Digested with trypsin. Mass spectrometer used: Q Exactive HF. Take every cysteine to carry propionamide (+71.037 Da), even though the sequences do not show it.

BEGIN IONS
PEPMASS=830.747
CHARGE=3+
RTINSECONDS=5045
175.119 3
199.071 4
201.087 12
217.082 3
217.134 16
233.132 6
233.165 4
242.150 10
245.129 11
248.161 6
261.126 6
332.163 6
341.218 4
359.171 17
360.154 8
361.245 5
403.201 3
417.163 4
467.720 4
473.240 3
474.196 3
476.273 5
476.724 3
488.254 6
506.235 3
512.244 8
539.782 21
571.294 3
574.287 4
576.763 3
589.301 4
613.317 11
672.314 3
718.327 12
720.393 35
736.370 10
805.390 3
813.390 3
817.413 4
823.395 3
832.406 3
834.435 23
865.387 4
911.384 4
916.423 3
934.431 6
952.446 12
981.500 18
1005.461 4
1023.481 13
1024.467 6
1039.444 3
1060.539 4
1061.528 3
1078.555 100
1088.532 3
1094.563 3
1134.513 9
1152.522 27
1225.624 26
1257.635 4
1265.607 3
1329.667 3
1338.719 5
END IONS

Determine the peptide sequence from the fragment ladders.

Precursor neutral mass is 2489.219 Da (m/z 830.747, charge state 3+).

y ions, from the C-terminus, starting at water plus a proton (19.018):
y2 248.161: +229.143 = a gap consistent with K + T
y3 361.245: +113.084 = L/I
y4 476.273: +115.028 = D
y6 720.393: +244.120 = a gap consistent with F + P, or L/I + M
y7 834.435: +114.042 = N
y8 981.500: +147.065 = F
y9 1078.555: +97.055 = P
y10 1225.624: +147.069 = F
y11 1338.719: +113.095 = L/I
Remaining mass between the last y ion and MH+: 1151.51 = a gap of unknown composition

Stepping through the b ions from the N-terminus, beginning from a proton (1.007):
b2 242.150: +241.143 = a gap consistent with L/I + Q
b3 341.218: +99.068 = V
b4 488.254: +147.036 = M(+15.99)
b5 589.301: +101.047 = T
b6 736.370: +147.069 = F
b7 823.395: +87.025 = S
b8 952.446: +129.051 = E
b9 1023.481: +71.035 = A
b10 1152.522: +129.041 = E
b11 1265.607: +113.085 = L/I

Together the steps give {241.143}VM(ox)TFSEAELFPFN{244.120}DL{229.143}, with each open stretch written as its mass. L = Leu or Ile.

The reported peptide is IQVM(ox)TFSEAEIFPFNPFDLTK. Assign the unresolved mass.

241.143 = IQ (calculated 241.143)
244.120 = PF (calculated 244.121)
229.143 = TK (calculated 229.143)
Calculated mass 2489.219 Da; observed 2489.219 Da.

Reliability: 0.99
Explained peaks: 199.07 SE-H2O internal; 201.09 EA internal; 217.08 SE internal; 217.13 FP-CO internal; 242.15 b2; 245.13 FP internal; 248.16 y2; 341.22 b3; 359.17 PFN internal; 360.15 PFD internal; 361.25 y3; 417.16 SEAE internal; 473.24 PFDL internal; 474.20 NPFD internal; 476.27 y4; 488.25 b4; 539.78 y9^2; 571.29 b5-H2O; 574.29 PFDLT internal; 589.30 b5; 613.32 y10^2; 720.39 y6; 736.37 b6; 805.39 b7-H2O; 817.41 y7-NH3; 823.40 b7; 834.44 y7; 934.43 b8-H2O; 952.45 b8; 981.50 y8; 1005.46 b9-H2O; 1023.48 b9; 1060.54 y9-H2O; 1061.53 y9-NH3; 1078.56 y9; 1088.53 b10-CH4SO; 1134.51 b10-H2O; 1152.52 b10; 1225.62 y10; 1265.61 b11; 1338.72 y11